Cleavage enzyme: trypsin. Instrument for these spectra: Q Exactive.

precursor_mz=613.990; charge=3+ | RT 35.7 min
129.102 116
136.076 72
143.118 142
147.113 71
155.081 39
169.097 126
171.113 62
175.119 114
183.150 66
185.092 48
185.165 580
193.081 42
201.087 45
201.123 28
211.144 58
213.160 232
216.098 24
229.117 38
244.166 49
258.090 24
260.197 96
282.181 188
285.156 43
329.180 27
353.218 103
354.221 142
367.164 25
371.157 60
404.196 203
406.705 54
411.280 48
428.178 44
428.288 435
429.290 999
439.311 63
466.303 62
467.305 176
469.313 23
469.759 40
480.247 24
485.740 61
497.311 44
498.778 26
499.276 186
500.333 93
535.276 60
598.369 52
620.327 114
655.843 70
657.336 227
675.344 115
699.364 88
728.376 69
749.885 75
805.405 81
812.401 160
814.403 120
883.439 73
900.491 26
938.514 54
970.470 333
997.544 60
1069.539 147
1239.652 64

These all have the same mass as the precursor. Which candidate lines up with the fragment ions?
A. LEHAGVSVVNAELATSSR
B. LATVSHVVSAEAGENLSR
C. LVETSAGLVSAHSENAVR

Candidate C. The matched b and y ions number 1 for A, 3 for B and 16 for C.

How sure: secure
Peak identities: y1 at 175.119, a2 at 185.165, b2 at 213.160, int SAG at 216.098, int NAV at 285.156, int SAGL at 329.180, y7^2 at 406.705, y9^2 at 485.740, y10^2 at 535.276, y12^2 at 620.327, y13^2 at 655.843, y6-H2O at 657.336, y6 at 675.344, y14^2 at 699.364, y15^2 at 749.885, y16-H2O^2 at 805.405, y7 at 812.401, y16^2 at 814.403, y8 at 883.439, y9 at 970.470, y10 at 1069.539, y12 at 1239.652